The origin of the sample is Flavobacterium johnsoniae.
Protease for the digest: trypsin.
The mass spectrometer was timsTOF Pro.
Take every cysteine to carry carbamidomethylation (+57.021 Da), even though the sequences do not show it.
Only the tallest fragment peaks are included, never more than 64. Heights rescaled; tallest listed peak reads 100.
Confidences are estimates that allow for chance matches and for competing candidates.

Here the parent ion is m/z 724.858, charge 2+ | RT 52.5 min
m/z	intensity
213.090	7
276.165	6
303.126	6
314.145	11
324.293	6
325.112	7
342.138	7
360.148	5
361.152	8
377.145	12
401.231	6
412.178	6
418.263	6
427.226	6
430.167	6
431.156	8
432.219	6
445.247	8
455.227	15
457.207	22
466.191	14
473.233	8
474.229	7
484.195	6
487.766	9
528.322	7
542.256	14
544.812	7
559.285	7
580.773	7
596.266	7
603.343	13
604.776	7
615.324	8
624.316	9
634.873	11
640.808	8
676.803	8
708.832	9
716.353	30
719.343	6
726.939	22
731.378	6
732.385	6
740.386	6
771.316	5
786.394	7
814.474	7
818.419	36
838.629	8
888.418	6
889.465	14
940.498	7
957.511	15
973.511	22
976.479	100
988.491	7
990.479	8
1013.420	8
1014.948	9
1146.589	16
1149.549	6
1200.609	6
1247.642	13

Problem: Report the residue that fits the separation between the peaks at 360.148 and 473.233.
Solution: Gap: 113.085 | Match: leucine or isoleucine (L/I) | Residue mass: 113.084

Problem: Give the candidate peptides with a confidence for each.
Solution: SNTGISASEWIQR
Probability correct: 99%
Alternative assignments: none in contention

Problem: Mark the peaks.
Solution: [(303.13, "b(3)"), (342.14, "b(4)-H2O"), (360.15, "b(4)"), (455.23, "b(5)-H2O"), (473.23, "b(5)"), (542.26, "b(6)-H2O"), (615.32, "y(11)-H2O²⁺"), (624.32, "y(11)²⁺"), (716.35, "prec-NH3²⁺"), (731.38, "y(5)"), (818.42, "y(6)"), (889.47, "y(7)"), (976.48, "y(8)"), (1146.59, "y(10)"), (1247.64, "y(11)")]

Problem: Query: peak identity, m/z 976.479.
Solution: Assignment for m/z 976.479: y(8), i.e. the last 8 residues (SASEWIQR), charge 1+.

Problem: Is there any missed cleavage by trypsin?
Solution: Missed sites: 0.

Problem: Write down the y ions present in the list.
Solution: y5, y6, y7, y8, y10 and y11.